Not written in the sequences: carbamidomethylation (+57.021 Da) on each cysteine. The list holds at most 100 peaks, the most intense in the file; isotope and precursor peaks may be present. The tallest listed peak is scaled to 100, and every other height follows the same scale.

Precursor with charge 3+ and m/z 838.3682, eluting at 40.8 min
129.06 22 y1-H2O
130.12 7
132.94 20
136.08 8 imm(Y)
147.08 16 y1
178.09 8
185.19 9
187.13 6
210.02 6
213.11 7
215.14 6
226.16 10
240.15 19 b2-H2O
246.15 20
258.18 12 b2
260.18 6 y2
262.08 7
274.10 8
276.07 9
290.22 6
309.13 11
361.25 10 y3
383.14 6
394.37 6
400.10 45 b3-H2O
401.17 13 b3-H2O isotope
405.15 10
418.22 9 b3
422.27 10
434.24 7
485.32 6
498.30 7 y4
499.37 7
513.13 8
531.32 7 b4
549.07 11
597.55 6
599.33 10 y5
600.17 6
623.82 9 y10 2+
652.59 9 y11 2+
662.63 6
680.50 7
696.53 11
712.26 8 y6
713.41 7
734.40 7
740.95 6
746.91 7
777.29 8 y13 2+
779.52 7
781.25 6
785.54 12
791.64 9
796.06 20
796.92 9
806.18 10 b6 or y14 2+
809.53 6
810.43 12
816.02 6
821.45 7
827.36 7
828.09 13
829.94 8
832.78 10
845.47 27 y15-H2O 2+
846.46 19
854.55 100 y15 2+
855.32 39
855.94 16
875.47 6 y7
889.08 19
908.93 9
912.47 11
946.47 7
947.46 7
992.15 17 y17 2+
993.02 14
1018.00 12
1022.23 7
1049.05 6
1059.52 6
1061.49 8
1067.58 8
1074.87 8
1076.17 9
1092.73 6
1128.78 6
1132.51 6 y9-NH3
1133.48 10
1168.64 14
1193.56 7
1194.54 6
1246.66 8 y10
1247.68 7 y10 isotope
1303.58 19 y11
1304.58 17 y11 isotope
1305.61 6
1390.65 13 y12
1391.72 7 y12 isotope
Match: EQCICDPGYSGPNCYLTHTLK
Assignment confidence: 0.99
Other contenders: none
Modifications: only the fixed ones
Molecular formula: C106H161N29O36S3
Precursor error: +0.3 ppm
Backbone bonds with an ion: 15 of 20
Organism: Homo sapiens
Neutral mass: 2512.083 Da
Order taken from the database: E1-Q2, C5-D6, P7-G8, P12-C14

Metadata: organism=Homo sapiens. The sample: material: cerebrospinal fluid. Proteolysis was carried out with trypsin. Data were collected on Orbitrap Fusion Lumos. MS2 resolution: low (0.5 m/z tolerance).